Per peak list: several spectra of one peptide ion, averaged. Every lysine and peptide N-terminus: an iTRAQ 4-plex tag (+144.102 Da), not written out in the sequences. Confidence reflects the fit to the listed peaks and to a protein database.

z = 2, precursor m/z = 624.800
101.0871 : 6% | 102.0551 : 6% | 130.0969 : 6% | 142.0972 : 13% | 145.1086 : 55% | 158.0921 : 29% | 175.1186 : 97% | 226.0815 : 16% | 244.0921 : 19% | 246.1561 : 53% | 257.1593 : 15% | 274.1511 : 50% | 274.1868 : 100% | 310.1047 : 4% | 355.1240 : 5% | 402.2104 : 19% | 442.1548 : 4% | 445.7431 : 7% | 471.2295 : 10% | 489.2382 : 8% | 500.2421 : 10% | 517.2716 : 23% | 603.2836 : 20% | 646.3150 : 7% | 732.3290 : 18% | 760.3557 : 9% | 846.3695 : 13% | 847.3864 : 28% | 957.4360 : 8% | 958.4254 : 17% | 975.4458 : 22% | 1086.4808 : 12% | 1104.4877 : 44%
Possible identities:
#1 EQSNENEVR: confident
Molecular formula: C46[13C]3H81N16[15N]O21 | Matched intensity: 83% | Bond coverage: 8 of 8 | Taxon: Arabidopsis thaliana
Annotation:
101.0871 : 6% "?" | 102.0551 : 6% "imm(E)" | 130.0969 : 6% "?" | 142.0972 : 13% "?" | 145.1086 : 55% "tag ion" | 158.0921 : 29% "y1-NH3+" | 175.1186 : 97% "y1+" | 226.0815 : 16% "NE-H2O internal" | 244.0921 : 19% "NE internal" | 246.1561 : 53% "a1+" | 257.1593 : 15% "y2-NH3+" | 274.1511 : 50% "b1+" | 274.1868 : 100% "y2+" | 310.1047 : 4% "?" | 355.1240 : 5% "?" | 402.2104 : 19% "b2+" | 442.1548 : 4% "?" | 445.7431 : 7% "?" | 471.2295 : 10% "b3-H2O+" | 489.2382 : 8% "b3+" | 500.2421 : 10% "y4-NH3+" | 517.2716 : 23% "y4+" | 603.2836 : 20% "b4+" | 646.3150 : 7% "y5+" | 732.3290 : 18% "b5+" | 760.3557 : 9% "y6+" | 846.3695 : 13% "b6+" | 847.3864 : 28% "y7+" | 957.4360 : 8% "?" | 958.4254 : 17% "y8-NH3+" | 975.4458 : 22% "?" | 1086.4808 : 12% "?" | 1104.4877 : 44% "?"

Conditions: Source organism: Arabidopsis thaliana. Fragmented using HCD.